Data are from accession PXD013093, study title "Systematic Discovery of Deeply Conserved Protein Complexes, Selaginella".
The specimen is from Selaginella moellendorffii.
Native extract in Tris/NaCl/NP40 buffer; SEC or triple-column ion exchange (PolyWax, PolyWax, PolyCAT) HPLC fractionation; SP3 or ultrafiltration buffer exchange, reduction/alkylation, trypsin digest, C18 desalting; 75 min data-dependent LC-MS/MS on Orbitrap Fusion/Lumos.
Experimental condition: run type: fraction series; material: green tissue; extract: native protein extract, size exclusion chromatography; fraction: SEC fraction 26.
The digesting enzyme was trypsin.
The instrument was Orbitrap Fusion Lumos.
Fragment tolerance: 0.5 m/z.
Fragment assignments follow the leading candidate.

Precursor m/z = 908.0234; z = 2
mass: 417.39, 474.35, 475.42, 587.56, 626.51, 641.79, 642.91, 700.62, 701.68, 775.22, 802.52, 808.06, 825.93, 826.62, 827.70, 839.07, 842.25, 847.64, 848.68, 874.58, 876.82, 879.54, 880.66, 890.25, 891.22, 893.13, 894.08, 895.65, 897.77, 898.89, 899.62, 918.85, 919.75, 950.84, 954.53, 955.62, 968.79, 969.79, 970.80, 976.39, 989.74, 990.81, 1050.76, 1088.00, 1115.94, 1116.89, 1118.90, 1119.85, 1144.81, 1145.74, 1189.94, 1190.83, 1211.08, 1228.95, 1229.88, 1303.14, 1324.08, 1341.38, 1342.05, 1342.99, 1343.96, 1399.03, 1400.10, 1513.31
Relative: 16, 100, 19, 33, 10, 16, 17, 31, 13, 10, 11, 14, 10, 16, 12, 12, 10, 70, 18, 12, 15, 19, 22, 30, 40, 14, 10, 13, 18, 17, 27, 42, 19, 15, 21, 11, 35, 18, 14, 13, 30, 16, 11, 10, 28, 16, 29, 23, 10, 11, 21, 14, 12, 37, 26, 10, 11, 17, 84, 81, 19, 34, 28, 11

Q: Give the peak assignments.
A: 417.39 y3, 474.35 y4, 475.42 y4+i, 587.56 y5, 626.51 b7, 700.62 y6, 701.68 y6+i, 826.62 b9, 847.64 y7, 848.68 y7+i, 897.77 b10, 918.85 y8, 919.75 y8+i, 950.84 b11-18, 968.79 b11, 969.79 b11+i, 989.74 y9, 990.81 y9+i, 1115.94 b12, 1116.89 b12+i, 1118.90 y10, 1119.85 y10+i, 1189.94 y11, 1190.83 y11+i, 1228.95 b13, 1229.88 b13+i, 1324.08 b14-18, 1342.05 b14, 1342.99 b14+i, 1399.03 b15, 1400.10 b15+i

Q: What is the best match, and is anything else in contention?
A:
- GSLLAALAEAAFLIGIER (prob. 0.99)

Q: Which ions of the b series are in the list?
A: b7, b9, b10, b11, b12, b13, b14 and b15.